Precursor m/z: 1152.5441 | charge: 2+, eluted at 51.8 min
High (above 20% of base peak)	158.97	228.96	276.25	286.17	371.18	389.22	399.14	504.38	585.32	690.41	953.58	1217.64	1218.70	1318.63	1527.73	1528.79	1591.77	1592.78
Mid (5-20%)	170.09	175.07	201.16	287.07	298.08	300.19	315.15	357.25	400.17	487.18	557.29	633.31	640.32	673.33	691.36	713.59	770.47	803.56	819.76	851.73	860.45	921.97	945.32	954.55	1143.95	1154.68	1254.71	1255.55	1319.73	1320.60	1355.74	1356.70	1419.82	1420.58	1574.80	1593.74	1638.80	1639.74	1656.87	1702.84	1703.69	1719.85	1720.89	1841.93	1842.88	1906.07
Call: DLGIWQGDTTGD[Dehydrated]LM[Oxidation]LGEDLTR
ID confidence: 85%
PTMs: dehydration on D12 and oxidation on M14 | Precursor error: -0.1 ppm | Matched intensity: 63% | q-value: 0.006 | Taxon: Ruminiclostridium cellulolyticum | Observed mass: 2303.074 Da
Annotation:
imm. W 158.97
y1 175.07
a2 201.16
y2 276.25
b3 286.17
a4 or y3-18 371.18
y3 389.22
b4 399.14
b4 isotope 400.17
y4 504.38
a5 557.29
b5 585.32
y5 633.31
y6-17 673.33
y6 690.41
y6 isotope 691.36
b6 713.59
b7 770.47
y7 803.56
y16^2+ 860.45
y17^2+ 953.58
y11 1217.64
y11 isotope 1218.70
y12 1318.63
y12 isotope 1319.73
y13 1419.82
y15-17 1574.80
y15 1591.77
y15 isotope 1592.78
y16-17 1702.84
y16-17 isotope 1703.69
y16 1719.85
y16 isotope 1720.89

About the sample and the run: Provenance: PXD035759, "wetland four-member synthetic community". Sample details: organism: Ruminiclostridium cellulolyticum + Desulfovibrio vulgaris + Methanospirillum hungatei + Methanosaeta concilii; strain: H10 + Hildenborough + JF-1 + GP6; material: cells (quad-culture cell pellet); medium: modified VM medium with 10 g/L cellulose. Proteolytic enzyme: trypsin. The peptide ions were fragmented by HCD; the mass spectrometer was LTQ Orbitrap Elite. Fragments were measured at unit resolution, so match them within 0.5 m/z.